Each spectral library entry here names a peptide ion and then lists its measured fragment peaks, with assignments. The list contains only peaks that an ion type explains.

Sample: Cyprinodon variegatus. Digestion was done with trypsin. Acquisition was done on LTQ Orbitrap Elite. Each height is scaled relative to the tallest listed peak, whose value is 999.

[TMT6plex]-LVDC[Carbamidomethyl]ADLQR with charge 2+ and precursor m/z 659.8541
175.119 378 y1
230.170 999 whole tag
315.261 129 a1
343.254 199 b1
416.262 312 y3
442.324 92 b2
557.350 196 b3
717.380 91 b4
762.355 349 y6
877.381 99 y7
903.445 453 b6
1318.700 358 parent
Estimated confidence: firm, 99%

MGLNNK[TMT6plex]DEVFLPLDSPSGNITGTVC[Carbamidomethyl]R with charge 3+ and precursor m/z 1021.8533
104.053 111 immonium M
120.081 310 immonium F
175.119 149 y1
183.149 419 internal-LP-CO
189.070 125 b2
211.145 172 internal-LP
230.170 260 whole tag
318.123 187 y2-NH3
326.171 272 internal-PLD
356.156 244 internal-PSGN
413.204 132 internal-PLDS
501.765 105 b7++
535.267 103 y4
592.289 203 y5
693.336 342 y6
977.480 195 y9
1002.525 381 b7
1064.509 344 y10
1103.563 119 a8
1131.562 530 b8
1161.564 999 y11
1202.632 266 a9
1230.629 400 b9
1248.596 714 y12
1349.703 201 a10
1363.626 321 y13
1377.693 401 b10
1555.732 138 y15-H2O
1573.757 773 y15
Estimated confidence: firm, 99%

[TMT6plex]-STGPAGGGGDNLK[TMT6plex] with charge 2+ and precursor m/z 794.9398
230.170 999 whole tag
289.207 115 a1
317.203 273 b1
376.276 227 y1
390.255 84 a2
418.248 112 b2
475.271 296 b3
603.403 219 y3
615.364 122 a5
643.359 98 b5
757.404 78 b7
832.465 74 y6
889.489 83 y7
946.507 120 y8
986.465 113 b10
1017.542 65 y9
1100.514 104 b11
1114.600 81 y10
1171.615 131 y11
1272.677 63 y12
Estimated confidence: firm, 99%

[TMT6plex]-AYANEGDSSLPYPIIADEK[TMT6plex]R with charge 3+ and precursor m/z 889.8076
175.120 161 y1
183.149 122 internal-LP-CO
211.145 118 internal-LP
230.170 606 whole tag
233.130 151 internal-PY-CO
261.125 103 internal-PY
273.213 133 a1
301.208 169 b1
331.214 144 y3++
464.271 336 b2
532.376 153 y2
535.310 367 b3
649.350 435 b4
661.421 159 y3
715.918 117 y10++
778.393 227 b5
847.480 153 y5
950.437 337 b7
1096.507 145 a9
1106.486 139 b9-H2O
1124.503 534 b9
1170.702 999 y8
1430.809 406 y10
Estimated confidence: firm, 99%